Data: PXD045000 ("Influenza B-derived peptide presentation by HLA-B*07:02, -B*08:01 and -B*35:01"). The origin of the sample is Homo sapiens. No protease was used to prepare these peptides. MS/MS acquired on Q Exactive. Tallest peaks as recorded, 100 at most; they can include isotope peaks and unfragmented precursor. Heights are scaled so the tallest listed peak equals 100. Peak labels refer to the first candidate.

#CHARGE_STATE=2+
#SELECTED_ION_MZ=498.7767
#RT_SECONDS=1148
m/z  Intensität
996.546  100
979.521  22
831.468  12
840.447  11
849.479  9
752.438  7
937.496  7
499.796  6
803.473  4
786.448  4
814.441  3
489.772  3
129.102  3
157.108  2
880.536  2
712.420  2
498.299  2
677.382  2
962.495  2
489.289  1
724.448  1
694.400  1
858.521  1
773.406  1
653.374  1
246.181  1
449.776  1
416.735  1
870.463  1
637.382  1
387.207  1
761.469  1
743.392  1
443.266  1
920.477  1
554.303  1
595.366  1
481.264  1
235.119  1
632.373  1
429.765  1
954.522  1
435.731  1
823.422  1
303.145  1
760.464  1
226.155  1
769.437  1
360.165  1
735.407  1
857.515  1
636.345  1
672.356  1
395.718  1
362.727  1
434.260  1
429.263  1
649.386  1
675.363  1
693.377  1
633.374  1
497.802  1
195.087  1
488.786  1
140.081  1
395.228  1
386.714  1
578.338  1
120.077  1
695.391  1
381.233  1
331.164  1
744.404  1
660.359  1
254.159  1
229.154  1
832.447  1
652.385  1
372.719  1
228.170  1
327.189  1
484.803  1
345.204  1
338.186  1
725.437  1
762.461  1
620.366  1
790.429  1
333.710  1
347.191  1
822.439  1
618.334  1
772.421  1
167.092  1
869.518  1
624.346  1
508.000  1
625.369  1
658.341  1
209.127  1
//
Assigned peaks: 254.159 b2; 303.145 y2; 360.165 y3; 489.772 parent-H2O++; 620.366 b6-NH3; 637.382 b6; 672.356 y6; 677.382 b7-NH3; 694.400 b7; 743.392 y7; 803.473 a8; 814.441 b8-NH3; 823.422 y8-NH3; 831.468 b8; 840.447 y8; 996.546 parent
Sequence: RPAGVRGHF, probability 0.90
Mods: none
Error: -2.5 ppm
Share of listed intensity explained: 59%
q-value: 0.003
Measured neutral mass: 995.539 Da
Residues whose order the peaks leave open: G4-R6